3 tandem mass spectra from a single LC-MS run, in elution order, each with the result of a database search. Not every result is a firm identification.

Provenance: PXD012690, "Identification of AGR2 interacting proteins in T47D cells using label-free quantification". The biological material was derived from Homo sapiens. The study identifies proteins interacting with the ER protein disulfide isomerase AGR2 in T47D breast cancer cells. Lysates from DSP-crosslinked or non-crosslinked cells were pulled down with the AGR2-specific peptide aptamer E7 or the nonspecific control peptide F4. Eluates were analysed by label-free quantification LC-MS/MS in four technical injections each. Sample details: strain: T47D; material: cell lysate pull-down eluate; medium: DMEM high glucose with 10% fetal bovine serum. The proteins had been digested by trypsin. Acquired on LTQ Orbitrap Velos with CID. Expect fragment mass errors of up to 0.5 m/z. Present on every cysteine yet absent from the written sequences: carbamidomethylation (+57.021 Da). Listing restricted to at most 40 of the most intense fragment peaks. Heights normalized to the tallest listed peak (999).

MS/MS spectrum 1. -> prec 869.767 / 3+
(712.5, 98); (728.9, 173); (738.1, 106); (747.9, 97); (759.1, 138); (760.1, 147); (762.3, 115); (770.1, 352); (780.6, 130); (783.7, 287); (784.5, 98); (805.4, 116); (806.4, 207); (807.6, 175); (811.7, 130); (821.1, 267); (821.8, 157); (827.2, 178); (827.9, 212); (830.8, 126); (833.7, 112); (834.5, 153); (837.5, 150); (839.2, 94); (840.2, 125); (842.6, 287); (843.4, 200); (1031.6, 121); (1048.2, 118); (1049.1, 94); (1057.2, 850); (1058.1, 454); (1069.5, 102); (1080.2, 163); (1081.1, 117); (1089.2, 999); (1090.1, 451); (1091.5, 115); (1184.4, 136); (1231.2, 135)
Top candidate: TSNKPLM(ox)IIHHLDECPHSQALK plus a sodium ion in place of a proton (+21.982 Da), site not determined, tentative
Peak labels:
- 728.9: y12++
- 759.1: b13++
- 780.6: y7
- 834.5: b14++
- 1031.6: b17++ or y17-H2O++
- 1089.2: y18++
- 1091.5: y9
- 1231.2: b21++

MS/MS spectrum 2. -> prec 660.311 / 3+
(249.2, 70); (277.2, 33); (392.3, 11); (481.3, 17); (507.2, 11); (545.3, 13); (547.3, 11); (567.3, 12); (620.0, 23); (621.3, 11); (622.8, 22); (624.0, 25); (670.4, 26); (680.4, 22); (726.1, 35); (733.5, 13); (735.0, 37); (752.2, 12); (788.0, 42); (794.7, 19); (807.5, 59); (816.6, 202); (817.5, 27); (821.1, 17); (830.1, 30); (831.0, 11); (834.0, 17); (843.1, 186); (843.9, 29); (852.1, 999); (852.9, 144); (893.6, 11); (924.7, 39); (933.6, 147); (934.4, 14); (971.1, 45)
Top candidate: LYAYEPADTALLLDNMK with a calcium ion in place of two protons (+37.947 Da) (unlocalised), good
Peak labels:
- 249.2: a2
- 277.2: b2
- 624.0: b11++
- 680.4: b12++
- 726.1: y13-H2O++
- 735.0: y13++
- 807.5: y14-H2O++
- 816.6: y14++
- 852.1: y15++
- 933.6: y16++

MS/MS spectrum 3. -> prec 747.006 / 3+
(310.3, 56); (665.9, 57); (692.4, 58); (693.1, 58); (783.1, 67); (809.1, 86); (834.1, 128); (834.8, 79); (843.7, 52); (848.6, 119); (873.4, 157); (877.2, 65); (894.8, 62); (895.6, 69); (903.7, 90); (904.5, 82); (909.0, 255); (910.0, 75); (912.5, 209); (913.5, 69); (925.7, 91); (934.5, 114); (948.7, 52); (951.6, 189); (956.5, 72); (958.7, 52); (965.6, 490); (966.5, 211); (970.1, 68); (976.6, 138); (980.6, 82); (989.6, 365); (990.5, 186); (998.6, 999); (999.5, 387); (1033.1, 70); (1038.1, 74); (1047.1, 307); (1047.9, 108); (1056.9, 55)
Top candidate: GWGDQLIWTQTYEEALYK plus a calcium ion in place of two protons (+37.947 Da), site not determined, tentative
Peak labels:
- 310.3: y2
- 809.1: b13++
- 848.6: y13++
- 873.4: b14++
- 903.7: y14-H2O++
- 909.0: b15++
- 912.5: y14++
- 965.6: b16++
- 970.1: y15++
- 989.6: y16-H2O++
- 998.6: y16++
- 1038.1: b17-H2O++
- 1047.1: b17++